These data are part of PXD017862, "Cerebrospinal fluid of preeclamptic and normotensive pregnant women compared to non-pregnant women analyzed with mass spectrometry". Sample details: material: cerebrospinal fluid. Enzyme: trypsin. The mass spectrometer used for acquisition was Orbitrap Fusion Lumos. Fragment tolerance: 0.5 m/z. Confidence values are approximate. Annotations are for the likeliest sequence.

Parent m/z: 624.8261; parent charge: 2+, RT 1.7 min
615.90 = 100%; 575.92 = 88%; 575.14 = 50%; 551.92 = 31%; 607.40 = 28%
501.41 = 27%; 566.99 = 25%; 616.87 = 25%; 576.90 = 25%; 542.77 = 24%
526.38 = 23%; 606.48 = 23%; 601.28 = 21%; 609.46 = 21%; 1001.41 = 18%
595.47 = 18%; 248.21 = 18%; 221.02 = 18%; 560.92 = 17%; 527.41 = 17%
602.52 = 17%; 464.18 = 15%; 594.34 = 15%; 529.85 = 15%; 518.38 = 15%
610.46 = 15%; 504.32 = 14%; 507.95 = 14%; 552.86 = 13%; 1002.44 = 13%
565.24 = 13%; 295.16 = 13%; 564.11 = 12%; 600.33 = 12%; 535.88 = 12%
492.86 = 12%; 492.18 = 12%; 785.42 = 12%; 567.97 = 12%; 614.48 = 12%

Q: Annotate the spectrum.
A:
* 248.21 = y2
* 464.18 = y4
* 501.41 = b9^2+
* 518.38 = y9^2+
* 551.92 = b10^2+
* 601.28 = y5
* 615.90 = prec-H2O^2+
* 785.42 = b7
* 1001.41 = b9
* 1002.44 = b9 iso1

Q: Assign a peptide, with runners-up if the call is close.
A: RGHPTVHSETK 99%

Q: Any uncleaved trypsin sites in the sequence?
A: Missed sites: 1, after R1.

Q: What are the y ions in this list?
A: y2, y4, y5 and y9.

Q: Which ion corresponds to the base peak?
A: The signal at m/z 615.90 corresponds to prec-H2O^2+, namely the whole peptide after loss of water.